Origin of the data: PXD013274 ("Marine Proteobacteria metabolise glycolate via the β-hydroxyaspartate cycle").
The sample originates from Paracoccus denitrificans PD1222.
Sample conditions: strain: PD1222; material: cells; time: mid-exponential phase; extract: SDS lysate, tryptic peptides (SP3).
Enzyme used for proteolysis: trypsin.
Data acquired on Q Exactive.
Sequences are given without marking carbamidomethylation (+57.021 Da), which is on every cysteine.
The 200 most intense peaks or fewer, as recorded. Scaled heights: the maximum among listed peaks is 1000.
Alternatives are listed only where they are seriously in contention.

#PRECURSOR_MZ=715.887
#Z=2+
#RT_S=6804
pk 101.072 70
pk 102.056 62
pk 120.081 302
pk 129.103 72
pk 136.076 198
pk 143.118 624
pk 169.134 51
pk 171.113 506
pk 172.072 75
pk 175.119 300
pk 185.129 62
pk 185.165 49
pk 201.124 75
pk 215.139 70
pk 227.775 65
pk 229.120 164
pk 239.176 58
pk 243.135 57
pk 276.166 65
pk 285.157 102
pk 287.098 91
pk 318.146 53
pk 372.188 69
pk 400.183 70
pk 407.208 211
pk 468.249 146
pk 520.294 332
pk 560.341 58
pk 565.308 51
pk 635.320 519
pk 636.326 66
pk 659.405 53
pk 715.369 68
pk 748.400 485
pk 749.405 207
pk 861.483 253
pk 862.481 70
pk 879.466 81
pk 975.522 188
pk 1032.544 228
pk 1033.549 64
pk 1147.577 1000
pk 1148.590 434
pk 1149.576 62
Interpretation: GLLDGNLIDIMTR
ID confidence: 0.99
Chemical formula: C61H107N17O20S; Share of listed intensity explained: 78%; Bonds covered: 11 of 12; Source protein: Glutamate synthase [NADPH] large chain (Pden_0488, A1AZA6); Residues: 715-727; Organism: Paracoccus denitrificans; Measured neutral mass: 1429.759 Da
Fragment annotation: 143.118 is a2; 171.113 is b2; 172.072 is int(GN); 175.119 is y1; 201.124 is int(LD-CO); 229.120 is int(LD); 276.166 is y2; 285.157 is int(GNL); 287.098 is int(DGN); 400.183 is int(LDGN); 407.208 is y3; 520.294 is y4; 635.320 is y5; 636.326 is y5 iso1; 748.400 is y6; 749.405 is y6 iso1; 861.483 is y7; 862.481 is y7 iso1; 975.522 is y8; 1032.544 is y9; 1033.549 is y9 iso1; 1147.577 is y10; 1148.590 is y10 iso1